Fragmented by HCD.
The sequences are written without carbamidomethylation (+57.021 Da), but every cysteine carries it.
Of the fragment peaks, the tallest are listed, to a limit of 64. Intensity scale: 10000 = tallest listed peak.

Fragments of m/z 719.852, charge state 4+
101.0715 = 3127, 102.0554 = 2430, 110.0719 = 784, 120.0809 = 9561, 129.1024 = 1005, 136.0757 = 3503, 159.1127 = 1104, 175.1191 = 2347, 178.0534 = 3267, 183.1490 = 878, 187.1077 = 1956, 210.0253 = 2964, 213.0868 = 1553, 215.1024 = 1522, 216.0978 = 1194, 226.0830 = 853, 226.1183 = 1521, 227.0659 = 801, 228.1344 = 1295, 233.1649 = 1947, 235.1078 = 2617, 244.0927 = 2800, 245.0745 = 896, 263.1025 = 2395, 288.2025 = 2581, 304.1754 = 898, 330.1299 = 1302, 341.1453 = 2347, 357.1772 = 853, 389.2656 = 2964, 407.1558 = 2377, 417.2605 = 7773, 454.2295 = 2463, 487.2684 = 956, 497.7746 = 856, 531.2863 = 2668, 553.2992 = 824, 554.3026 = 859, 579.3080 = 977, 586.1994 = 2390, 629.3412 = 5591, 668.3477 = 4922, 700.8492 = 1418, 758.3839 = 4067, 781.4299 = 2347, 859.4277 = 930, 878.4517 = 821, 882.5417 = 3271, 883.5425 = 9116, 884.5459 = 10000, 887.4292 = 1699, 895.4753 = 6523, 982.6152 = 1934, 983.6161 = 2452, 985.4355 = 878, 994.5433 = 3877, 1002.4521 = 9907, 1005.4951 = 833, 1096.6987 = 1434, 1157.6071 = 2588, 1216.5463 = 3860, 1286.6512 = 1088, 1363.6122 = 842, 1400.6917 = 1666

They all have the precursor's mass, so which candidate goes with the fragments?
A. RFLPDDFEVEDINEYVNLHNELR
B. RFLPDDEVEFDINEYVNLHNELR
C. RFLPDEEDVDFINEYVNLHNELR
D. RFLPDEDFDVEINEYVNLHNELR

C, which is RFLPDEEDVDFINEYVNLHNELR.

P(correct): 0.99
Fragment matches:
1002.4521 → b8
120.0809 → Imm-F
417.2605 → b3
895.4753 → y7
629.3412 → b5
668.3477 → y5
758.3839 → b6
994.5433 → y8
1216.5463 → b10
136.0757 → Imm-Y
389.2656 → a3
244.0927 → int(NE)
531.2863 → y4
235.1078 → int(DF-CO)
1157.6071 → y9
288.2025 → y2
102.0554 → Imm-E
263.1025 → int(DF)
586.1994 → int(PDEED)
407.1558 → int(NEY)
175.1191 → y1
781.4299 → y6
187.1077 → int(DV-CO)
887.4292 → b7
1400.6917 → y11
213.0868 → int(PD)
215.1024 → int(DV)
700.8492 → y11++
330.1299 → int(DVD)
228.1344 → int(IN)
216.0978 → int(NE-CO)
1286.6512 → y10
579.3080 → y9++
859.4277 → a7
304.1754 → b2
245.0745 → int(DE)
497.7746 → y8++
226.0830 → int(NE-H2O)
357.1772 → int(INE)
1363.6122 → b11
878.4517 → y7-NH3
227.0659 → int(DE-H2O)
110.0719 → Imm-H